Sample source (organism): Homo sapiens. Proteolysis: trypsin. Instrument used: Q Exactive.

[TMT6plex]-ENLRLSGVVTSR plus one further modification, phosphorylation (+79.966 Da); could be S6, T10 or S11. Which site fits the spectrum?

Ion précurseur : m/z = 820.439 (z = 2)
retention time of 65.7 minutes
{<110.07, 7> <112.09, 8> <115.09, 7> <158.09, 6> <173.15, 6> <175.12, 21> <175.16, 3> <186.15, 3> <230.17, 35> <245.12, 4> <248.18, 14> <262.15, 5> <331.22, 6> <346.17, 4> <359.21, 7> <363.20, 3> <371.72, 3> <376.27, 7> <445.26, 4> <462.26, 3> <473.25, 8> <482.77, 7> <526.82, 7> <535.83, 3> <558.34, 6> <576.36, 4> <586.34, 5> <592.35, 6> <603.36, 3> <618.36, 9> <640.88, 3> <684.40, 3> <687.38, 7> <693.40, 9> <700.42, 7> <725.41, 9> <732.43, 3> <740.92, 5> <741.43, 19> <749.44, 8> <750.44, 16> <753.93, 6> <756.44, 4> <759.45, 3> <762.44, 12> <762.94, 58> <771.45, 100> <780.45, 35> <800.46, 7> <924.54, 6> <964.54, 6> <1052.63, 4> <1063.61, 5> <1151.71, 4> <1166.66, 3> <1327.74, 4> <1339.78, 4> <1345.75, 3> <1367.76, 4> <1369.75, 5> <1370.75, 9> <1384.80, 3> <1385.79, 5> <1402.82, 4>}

S6 is the site: [TMT6plex]-ENLRLS[Phospho]GVVTSR. The ions y3 at 363.20, y4 at 462.26 and y6 at 618.36 fit S6 and not T10. The observation of y2 at 262.15, y3 at 363.20 and y6 at 618.36 is consistent with S6 and inconsistent with S11.

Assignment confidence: 99%
Annotated peaks:
ion	m/z
immonium R-NH3	112.09
y1-NH3	158.09
y1	175.12
intact tag	230.17
y2-NH3	245.12
y2	262.15
a1	331.22
y3-NH3	346.17
b1	359.21
y3	363.20
a2	445.26
y4	462.26
b2	473.25
a3	558.34
b3	586.34
y11-H3PO4++	592.35
y6	618.36
b10-H3PO4++	640.88
b11-H3PO4++	684.40
y7-H3PO4	687.38
b4-NH3	725.41
p-H3PO4++	771.45
y8-H3PO4	800.46
b6-H3PO4	924.54